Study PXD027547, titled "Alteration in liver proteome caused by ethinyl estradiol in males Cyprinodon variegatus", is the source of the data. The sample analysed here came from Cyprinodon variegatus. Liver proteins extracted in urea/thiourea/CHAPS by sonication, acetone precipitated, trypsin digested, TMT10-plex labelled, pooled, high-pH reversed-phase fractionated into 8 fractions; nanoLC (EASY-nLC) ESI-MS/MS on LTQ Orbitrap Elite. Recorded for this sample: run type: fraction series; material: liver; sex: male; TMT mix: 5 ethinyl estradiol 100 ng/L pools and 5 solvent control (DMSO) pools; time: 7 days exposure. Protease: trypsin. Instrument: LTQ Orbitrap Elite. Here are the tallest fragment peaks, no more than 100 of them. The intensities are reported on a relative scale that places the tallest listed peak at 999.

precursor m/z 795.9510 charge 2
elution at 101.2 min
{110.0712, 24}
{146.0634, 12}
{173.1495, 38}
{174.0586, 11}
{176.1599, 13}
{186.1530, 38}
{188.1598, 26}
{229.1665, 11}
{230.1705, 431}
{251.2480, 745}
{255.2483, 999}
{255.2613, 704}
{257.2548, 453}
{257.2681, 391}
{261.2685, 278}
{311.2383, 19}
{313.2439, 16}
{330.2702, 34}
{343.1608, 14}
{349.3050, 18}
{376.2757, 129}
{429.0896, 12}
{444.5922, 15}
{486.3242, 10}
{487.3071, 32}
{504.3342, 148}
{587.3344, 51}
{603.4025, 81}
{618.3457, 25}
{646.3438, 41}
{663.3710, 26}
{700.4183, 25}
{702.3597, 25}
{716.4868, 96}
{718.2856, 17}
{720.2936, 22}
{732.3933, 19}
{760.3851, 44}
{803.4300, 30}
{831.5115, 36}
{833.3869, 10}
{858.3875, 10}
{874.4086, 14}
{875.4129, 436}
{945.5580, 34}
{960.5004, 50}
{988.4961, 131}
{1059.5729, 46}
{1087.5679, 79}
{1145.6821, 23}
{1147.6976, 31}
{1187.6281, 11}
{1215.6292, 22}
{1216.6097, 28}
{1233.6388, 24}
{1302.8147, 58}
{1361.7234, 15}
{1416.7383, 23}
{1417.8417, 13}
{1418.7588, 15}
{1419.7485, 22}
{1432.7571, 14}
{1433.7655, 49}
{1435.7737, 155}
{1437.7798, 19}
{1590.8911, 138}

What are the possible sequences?
(+42.01)-MDK(+229.16)NDLVQK(+229.16)
Estimated confidence: 99%

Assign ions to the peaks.
146.0634 = a1, 174.0586 = b1, 230.1705 = whole tag, 343.1608 = int NDL, 376.2757 = y1, 486.3242 = y2-H2O, 487.3071 = y2-NH3, 504.3342 = y2, 587.3344 = int DK(+229.16)N, 603.4025 = y3, 618.3457 = a3, 646.3438 = b3, 700.4183 = y8-H2O^2, 702.3597 = int DK(+229.16)ND, 716.4868 = y4, 732.3933 = a4, 760.3851 = b4, 831.5115 = y5, 858.3875 = b5-NH3, 875.4129 = b5, 945.5580 = y6, 960.5004 = a6, 988.4961 = b6, 1059.5729 = a7, 1087.5679 = b7, 1187.6281 = a8, 1215.6292 = b8, 1302.8147 = y7, 1417.8417 = y8, 1590.8911 = prec

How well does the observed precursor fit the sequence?
Since the calculated m/z is 795.9499, the error works out to +1.4 ppm.

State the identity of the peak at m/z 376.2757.
The m/z 376.2757 peak is y1, meaning the last residue (K), charge 1+.